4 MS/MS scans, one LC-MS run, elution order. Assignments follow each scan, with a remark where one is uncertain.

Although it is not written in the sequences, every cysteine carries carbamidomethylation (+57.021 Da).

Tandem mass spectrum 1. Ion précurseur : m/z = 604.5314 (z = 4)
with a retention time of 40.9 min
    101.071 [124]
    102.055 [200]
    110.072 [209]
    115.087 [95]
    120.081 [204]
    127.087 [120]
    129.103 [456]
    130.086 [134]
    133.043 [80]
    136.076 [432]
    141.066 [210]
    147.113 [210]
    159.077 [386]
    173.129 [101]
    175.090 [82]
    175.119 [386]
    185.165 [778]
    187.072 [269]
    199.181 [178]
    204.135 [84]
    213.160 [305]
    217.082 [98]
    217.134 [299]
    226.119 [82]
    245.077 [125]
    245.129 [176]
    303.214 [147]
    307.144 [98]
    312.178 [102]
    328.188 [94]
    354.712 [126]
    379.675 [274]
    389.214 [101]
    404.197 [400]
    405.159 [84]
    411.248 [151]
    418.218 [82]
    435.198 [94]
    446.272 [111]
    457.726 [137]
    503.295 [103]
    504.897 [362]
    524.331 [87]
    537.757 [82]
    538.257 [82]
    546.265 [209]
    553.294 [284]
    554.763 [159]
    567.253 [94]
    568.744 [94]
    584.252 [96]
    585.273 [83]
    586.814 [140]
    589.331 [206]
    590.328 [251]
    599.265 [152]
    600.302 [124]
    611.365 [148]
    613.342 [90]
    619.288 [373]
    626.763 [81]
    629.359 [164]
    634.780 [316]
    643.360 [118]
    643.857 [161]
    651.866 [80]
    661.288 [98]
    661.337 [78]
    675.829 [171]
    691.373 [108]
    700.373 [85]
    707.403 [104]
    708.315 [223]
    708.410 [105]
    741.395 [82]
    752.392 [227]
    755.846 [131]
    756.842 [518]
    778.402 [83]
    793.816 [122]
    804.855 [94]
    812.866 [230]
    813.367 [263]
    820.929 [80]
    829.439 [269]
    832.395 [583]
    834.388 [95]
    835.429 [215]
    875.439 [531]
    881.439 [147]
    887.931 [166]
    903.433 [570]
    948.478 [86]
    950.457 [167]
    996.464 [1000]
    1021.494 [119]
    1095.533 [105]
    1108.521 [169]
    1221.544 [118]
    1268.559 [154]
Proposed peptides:
1. FRVEEGGGAPFCSADGSTSAEKR	99%
Modifications: only the fixed ones
Backbone bonds with an ion: 15 of 22
Fragment assignments:
ion	m/z
immonium E	102.055
immonium F	120.081
immonium C(cam)	133.043
y1+	175.119
int. GAP	226.119
y2+	303.214
b7-NH3++	379.675
int. PFC	405.159
y8++	418.218
y4+	503.295
y14+++	504.897
y11++	554.763
y5+	590.328
y12++	634.780
b5+	661.337
y6+	691.373
y13++	708.315
y14++	756.842
y7+	778.402
b8+	832.395
y8+	835.429
a9+	875.439
b9+	903.433
y9+	950.457
y10+	1021.494
y11+	1108.521
y12+	1268.559

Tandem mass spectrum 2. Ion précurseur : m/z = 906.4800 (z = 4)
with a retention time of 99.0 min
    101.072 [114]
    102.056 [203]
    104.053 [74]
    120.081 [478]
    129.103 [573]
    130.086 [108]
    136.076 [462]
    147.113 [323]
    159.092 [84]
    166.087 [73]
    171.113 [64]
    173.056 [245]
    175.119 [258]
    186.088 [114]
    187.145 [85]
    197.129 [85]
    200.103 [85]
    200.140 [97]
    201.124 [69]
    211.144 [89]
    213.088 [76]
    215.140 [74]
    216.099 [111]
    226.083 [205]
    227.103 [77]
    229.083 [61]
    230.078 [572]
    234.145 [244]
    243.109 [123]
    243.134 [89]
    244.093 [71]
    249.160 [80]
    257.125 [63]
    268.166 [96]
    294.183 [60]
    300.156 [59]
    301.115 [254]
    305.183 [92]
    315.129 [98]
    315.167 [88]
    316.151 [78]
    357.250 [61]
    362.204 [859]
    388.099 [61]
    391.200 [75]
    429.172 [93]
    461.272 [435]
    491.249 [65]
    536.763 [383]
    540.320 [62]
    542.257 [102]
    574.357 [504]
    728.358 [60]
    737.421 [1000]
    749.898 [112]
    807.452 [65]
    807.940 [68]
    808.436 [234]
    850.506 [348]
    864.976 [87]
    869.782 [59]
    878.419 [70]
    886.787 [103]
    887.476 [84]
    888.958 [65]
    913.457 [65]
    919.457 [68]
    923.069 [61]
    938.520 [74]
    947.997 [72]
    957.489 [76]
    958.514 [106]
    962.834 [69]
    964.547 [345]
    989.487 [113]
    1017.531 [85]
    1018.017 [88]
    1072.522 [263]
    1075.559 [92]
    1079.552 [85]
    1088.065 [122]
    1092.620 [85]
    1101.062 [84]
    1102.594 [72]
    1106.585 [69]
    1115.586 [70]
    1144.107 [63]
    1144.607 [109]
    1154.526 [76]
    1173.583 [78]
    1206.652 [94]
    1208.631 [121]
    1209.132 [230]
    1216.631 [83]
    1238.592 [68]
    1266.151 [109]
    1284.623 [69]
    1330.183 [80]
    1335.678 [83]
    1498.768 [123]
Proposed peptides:
1. DGGAQLLFRPLLNKYEQETLENQNLYLVGASK as its M+1 isotope	65%
2. DGGAQLLFRPLLN[+0.9840]KYEQETLENQNLYLVGASK	15%
3. DGGAQLLFRPLLNKYEQ[+0.9840]ETLENQNLYLVGASK	10%
Fragment assignments (best match):
ion	m/z
immonium Q	101.072
immonium E	102.056
immonium F	120.081
y1-H2O+	129.103
y1-NH3+	130.086
immonium Y	136.076
y1+	147.113
b2+	173.056
int. GGA	186.088
int. TL-CO	187.145
int. TL-H2O	197.129
int. AQ	200.103
int. PL	211.144
int. TL	215.140
int. GAS	216.099
int. EN-H2O	226.083
b3+	230.078
y2+	234.145
int. NQ	243.109
int. LE	243.134
int. EN	244.093
int. GAQ	257.125
b4+	301.115
y3+	305.183
int. VGAS	315.167
y4+	362.204
int. NLY	391.200
b5+	429.172
y5+	461.272
b6+	542.257
y6+	574.357
y7+	737.421
y8+	850.506
b23+++	886.787
b9+	958.514
y9+	964.547
b29+++	1106.585
b20++	1144.107
b20++ 13C	1144.607
y11+	1206.652
b21++	1208.631
b21++ 13C	1209.132

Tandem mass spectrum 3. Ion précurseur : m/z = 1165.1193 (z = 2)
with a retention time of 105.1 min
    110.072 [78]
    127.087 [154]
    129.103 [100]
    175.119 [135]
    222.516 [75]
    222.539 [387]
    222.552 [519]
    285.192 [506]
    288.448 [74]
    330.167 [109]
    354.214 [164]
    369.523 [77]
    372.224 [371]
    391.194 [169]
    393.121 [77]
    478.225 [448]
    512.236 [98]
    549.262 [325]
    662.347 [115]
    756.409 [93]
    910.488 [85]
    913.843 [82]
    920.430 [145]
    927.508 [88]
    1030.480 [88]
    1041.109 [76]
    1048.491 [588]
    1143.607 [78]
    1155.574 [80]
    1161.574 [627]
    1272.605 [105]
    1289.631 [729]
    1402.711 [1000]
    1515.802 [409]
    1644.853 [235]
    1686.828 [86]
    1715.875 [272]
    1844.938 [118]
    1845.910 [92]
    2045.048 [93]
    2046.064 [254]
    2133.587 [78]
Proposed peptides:
1. [+43.0058]-LKSLEAEILQLQEELASSER	99%
Modifications: carbamylation on the N-terminus
Backbone bonds with an ion: 16 of 19
Fragment assignments:
ion	m/z
a1+	129.103
y1+	175.119
b2+	285.192
int. SLE	330.167
b3-H2O+	354.214
b3+	372.224
y3+	391.194
y4+	478.225
y5+	549.262
y6+	662.347
b8-NH3+	910.488
y8+	920.430
b8+	927.508
y9-H2O+	1030.480
y9+	1048.491
y10+	1161.574
y11-NH3+	1272.605
y11+	1289.631
y12+	1402.711
y13+	1515.802
y14+	1644.853
y15+	1715.875
y16+	1844.938
y18+	2045.048

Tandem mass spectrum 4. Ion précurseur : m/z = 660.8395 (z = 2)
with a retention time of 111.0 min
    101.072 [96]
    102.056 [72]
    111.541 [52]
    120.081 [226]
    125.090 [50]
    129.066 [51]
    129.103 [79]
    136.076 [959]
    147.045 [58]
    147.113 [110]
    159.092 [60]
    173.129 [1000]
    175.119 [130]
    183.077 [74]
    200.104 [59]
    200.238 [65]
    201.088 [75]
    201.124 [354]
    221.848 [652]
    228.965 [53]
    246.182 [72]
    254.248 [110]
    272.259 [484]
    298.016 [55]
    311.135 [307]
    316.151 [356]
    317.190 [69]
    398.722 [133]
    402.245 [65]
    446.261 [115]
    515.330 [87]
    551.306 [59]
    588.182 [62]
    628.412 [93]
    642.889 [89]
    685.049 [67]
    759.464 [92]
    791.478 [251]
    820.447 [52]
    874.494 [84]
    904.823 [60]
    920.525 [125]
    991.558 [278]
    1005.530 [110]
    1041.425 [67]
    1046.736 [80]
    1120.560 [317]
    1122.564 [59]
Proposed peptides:
1. EAQAEYLLQVR as its M+1 isotope	65%
2. EAQ[+0.9840]AEYLLQVR	25%
A deamidated peptide is hard to tell from a heavier isotope of the unmodified one.
Fragment assignments (best match):
ion	m/z
immonium Q	101.072
a1+	102.056
immonium Y	136.076
y1+	175.119
b2-H2O+	183.077
b2+	201.088
b3-H2O+	311.135
y3+	402.245
y4+	515.330
y9-H2O++	551.306
y5+	628.412
y6+	791.478
y7+	920.525
y8+	991.558
Probable co-eluting peptide: SLDMDSIIAEVK [z=2] - y1+ 147.113, b2+ 201.124, y2+ 246.182, b3+ 316.151, y4+ 446.261, y7+ 759.464, y8+ 874.494, y9+ 1005.530, y10+ 1120.560

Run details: Taxon: Homo sapiens. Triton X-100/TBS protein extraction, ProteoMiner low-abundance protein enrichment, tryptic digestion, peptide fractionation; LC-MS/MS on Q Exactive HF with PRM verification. Sample conditions: material: kidney tissue; method: LC-MS/MS, Q Exactive HF. Proteins were subjected to digestion with trypsin. The fragments were produced by HCD.